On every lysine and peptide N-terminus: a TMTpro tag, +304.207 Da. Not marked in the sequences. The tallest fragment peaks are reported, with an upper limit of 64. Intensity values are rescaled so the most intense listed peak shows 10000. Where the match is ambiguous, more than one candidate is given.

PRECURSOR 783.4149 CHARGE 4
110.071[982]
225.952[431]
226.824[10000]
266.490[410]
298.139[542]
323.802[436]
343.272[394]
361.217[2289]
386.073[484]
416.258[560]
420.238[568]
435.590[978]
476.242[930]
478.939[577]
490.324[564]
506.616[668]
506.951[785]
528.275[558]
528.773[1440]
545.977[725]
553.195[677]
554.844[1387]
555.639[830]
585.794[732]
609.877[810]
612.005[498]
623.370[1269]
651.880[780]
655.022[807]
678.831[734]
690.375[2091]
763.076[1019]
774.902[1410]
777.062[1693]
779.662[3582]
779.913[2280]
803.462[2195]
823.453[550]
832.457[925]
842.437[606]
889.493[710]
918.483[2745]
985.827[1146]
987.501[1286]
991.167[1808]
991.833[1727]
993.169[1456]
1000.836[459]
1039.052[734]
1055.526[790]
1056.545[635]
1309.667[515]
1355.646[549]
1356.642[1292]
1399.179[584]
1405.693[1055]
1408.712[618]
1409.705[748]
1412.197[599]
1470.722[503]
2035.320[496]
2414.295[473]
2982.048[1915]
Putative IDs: {"KLEEHGMTQLGENHDITLDVSR": 0.99}
Modified residues: only the fixed ones | Molecular formula: C121[13C]14H222N34[15N]4O44S | Calculated mass: 3129.6374 Da | Stretches of unproven order: K1-E3, M7-L10, G11-N13, T17-L18, V20-R22
What each peak is: H immonium = 110.071, y3 = 361.217, y4 = 476.242, b3^2 = 490.324, y9^2 = 528.275, b4^2 = 554.844, b5^2 = 623.370, b6^2 = 651.880, y6 = 690.375, y7 = 803.462, y8 = 918.483, y12 = 1355.646

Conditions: Proteolytic enzyme: trypsin. The spectra were recorded on Orbitrap Fusion Lumos.